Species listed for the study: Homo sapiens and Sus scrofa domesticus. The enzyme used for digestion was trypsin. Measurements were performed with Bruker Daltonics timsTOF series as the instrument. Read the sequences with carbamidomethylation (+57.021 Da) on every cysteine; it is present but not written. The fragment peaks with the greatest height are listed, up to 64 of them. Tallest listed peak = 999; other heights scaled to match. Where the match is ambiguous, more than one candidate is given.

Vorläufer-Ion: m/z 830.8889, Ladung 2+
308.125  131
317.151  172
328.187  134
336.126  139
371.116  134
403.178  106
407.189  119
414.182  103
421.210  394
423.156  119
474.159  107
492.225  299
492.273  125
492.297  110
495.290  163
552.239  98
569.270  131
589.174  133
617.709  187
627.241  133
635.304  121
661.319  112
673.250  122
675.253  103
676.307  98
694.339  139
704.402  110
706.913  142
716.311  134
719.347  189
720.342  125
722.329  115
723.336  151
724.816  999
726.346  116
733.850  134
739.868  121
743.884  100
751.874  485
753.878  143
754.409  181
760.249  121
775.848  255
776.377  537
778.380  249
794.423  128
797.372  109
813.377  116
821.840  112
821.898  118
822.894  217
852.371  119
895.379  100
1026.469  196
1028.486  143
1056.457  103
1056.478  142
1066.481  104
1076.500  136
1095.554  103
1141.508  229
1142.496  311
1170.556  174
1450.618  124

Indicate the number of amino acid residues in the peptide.
A total of 15 residues.

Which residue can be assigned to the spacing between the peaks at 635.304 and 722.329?
The observed gap, 87.025, agrees with the residue mass of serine (S), 87.032.

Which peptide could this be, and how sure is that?
LVSGYDSYGNICGQK
Reliability: near certain
Next best: -

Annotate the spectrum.
internal SGY = 308.125, y_4+ = 492.225, b_6+ = 635.304, a_7+ = 694.339, y_6+ = 719.347, b_7+ = 722.329, y_13++ = 724.816, y_7+ = 776.377, y_9+ = 1026.469, b_10+ = 1056.457, y_10+ = 1141.508

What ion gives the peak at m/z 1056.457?
The annotation at m/z 1056.457 is b_10+, which stands for the first 10 residues (LVSGYDSYGN), charge 1+.

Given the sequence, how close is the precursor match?
Theoretical m/z = 830.8854, thus error = +4.2 ppm.

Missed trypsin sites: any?
Count: 0.

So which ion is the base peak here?
The signal at m/z 724.816 is annotated y_13++: the last 13 residues (SGYDSYGNICGQK), charge 2+.